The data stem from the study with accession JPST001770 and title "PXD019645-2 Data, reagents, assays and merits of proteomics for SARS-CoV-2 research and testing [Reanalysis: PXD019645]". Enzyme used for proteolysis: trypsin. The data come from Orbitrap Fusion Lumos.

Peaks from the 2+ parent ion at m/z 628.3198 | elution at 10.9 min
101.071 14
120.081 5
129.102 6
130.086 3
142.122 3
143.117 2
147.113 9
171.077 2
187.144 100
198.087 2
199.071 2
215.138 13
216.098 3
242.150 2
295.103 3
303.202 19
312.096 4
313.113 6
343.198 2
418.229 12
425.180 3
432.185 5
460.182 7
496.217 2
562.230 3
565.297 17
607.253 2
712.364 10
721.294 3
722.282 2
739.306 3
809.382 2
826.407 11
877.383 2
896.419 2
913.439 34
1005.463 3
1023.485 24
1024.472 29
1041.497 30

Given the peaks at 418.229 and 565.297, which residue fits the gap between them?
The gap equals 147.068 and corresponds to phenylalanine (F), which has a residue mass of 147.068.

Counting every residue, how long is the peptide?
A total of 11 residues.

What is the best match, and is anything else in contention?
TIQSNFFDGVK, probability 0.99

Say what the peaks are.
y_1 +K at 147.113 | y_3 +GV at 303.202 | y_4 +D at 418.229 | y_5 +F at 565.297 | y_6 +F at 712.364 | y_7 +N at 826.407 | y_8 +S at 913.439 | y_9 +Q at 1041.497 | b_2 +TI at 215.138 | b_3 +Q at 343.198 | y_1-18 at 129.102 | y_1-17 at 130.086 | y_7-17 at 809.382 | y_8-17 at 896.419 | y_9-18 at 1023.485 | y_9-17 at 1024.472 | a_2 at 187.144 | internal QS-18 at 198.087 | internal QS at 216.098 | internal IQ at 242.150 | internal SNFF at 496.217 | Q immonium at 101.071 | F immonium at 120.081

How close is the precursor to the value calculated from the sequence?
That is an error of +0.5 ppm, since the calculated m/z is 628.3195.

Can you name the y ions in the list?
y1, y3, y4, y5, y6, y7, y8 and y9.

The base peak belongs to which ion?
m/z: 187.144 | Ion: a_2 | Description: the first 2 residues (TI), charge 1+, minus CO

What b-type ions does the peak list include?
b2 and b3.